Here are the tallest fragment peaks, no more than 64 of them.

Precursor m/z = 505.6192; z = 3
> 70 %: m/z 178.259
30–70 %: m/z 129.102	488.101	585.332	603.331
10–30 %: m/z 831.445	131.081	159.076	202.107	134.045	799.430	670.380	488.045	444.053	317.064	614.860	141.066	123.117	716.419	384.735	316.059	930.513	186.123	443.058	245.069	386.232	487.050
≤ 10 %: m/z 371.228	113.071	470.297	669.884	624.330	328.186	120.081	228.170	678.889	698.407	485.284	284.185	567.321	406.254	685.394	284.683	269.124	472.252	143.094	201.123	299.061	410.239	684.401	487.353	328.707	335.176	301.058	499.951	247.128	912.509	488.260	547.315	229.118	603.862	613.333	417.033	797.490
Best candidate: GTQGKIVDLVKELD
Posterior probability: 99%
Formula: C66H115N17O23
Monoisotopic mass: 1513.8352 Da
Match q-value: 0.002
Source protein: Alpha-1-antitrypsin (SERPINA1, P01009)
Peak annotations: y1 at 134.045, y2 at 247.128, y5 at 603.331, y6 at 716.419, y7 at 831.445, y8 at 930.513, y11(2+) at 614.860, y12(2+) at 678.889, b2 at 159.076, b5 at 472.252, b6 at 585.332, b7 at 684.401, b8 at 799.430, b9 at 912.509, y2-H2O at 229.118, y6-H2O at 698.407, y12-H2O(2+) at 669.884, y12-NH3(2+) at 670.380, b2-H2O at 141.066, b3-H2O at 269.124, b6-H2O at 567.321, a2 at 131.081, internal IVD at 328.186, internal KEL at 371.228, internal LVKE at 470.297

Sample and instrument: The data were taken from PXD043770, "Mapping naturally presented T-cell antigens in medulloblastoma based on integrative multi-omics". The analysed material came from Homo sapiens. No enzymatic digestion preceded the measurement of these peptides. The instrument was Orbitrap Fusion Lumos, and the fragmentation method was HCD.